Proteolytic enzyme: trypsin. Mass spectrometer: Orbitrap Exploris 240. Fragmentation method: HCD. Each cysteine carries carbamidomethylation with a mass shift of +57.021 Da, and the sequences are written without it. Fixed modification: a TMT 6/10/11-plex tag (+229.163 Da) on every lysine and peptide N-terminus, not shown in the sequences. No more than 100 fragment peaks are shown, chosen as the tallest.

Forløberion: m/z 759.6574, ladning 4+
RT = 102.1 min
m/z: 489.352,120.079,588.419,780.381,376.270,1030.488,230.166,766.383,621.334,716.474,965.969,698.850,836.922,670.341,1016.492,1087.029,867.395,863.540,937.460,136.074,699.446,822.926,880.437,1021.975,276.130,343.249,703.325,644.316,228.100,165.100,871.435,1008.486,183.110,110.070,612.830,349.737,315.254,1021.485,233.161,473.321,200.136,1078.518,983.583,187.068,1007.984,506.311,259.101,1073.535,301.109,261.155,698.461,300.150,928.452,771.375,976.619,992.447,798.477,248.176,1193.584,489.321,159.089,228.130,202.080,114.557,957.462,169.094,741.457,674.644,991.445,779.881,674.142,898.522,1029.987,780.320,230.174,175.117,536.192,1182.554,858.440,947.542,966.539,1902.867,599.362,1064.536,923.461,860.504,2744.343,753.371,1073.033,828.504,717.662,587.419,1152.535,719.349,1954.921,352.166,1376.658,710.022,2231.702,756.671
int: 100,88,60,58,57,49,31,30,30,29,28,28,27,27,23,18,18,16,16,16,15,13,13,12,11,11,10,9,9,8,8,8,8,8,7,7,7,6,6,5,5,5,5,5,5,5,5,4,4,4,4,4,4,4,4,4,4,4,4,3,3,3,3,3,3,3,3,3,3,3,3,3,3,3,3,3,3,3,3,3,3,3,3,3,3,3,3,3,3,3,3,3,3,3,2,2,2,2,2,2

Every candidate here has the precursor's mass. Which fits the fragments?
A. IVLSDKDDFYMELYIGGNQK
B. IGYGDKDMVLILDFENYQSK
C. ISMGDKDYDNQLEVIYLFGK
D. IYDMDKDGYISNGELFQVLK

D, namely IYDMDKDGYISNGELFQVLK. The counts of b and y ions that match are 2 for A, 2 for B, 3 for C and 19 for D.

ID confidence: 0.99
Ions assigned:
120.08  imm F
136.07  imm Y
187.07  internal GE
200.14  internal QV-CO
202.08  internal SN
228.13  internal QV
230.17  cleaved tag
233.16  internal LF-CO
259.10  internal SNG
261.16  internal LF
276.13  internal FQ
300.15  internal GEL
301.11  internal NGE
315.25  a1
343.25  b1
376.27  y1
489.35  y2
506.31  b2
588.42  y3
612.83  b6++
621.33  b3
670.34  b7++
698.46  y4-H2O
698.85  b8++
699.45  y4-NH3
716.47  y4
719.35  internal DMDK
771.38  b9-H2O++
780.38  b9++
836.92  b10++
863.54  y5
867.40  b5
871.44  b11-H2O++
880.44  b11++
928.45  b12-H2O++
937.46  b12++
957.46  b13-NH3++
965.97  b13++
976.62  y6
1021.49  b14-H2O++
1021.98  b14-NH3++
1030.49  b14++
1078.52  b15-NH3++
1087.03  b15++